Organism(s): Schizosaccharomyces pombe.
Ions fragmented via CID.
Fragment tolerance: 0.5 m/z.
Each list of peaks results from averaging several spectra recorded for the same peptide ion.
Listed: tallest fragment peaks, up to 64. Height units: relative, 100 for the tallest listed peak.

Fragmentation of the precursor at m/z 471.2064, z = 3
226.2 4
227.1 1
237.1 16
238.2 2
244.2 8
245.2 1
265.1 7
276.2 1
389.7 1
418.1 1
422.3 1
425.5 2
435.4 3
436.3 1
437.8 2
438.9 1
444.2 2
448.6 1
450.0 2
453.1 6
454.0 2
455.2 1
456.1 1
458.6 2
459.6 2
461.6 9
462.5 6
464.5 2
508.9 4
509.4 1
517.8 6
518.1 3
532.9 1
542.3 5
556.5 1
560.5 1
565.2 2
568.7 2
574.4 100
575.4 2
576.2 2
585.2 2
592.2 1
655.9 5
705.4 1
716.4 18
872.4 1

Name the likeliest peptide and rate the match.
TYLEM(+15.99)ESHEEK (0.99)

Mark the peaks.
542.3 y4, 453.1 y7^2 +M(+15.99)ES, 517.8 y8^2 +E, 574.4 y9^2 +L, 655.9 y10^2 +Y, 265.1 b2 +TY, 444.2 y7-H2O^2, 508.9 y8-H2O^2, 237.1 a2

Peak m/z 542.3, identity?
m/z 542.3 represents y4, namely the last 4 residues (HEEK), charge 1+.

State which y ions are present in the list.
y4, y7, y8, y9 and y10.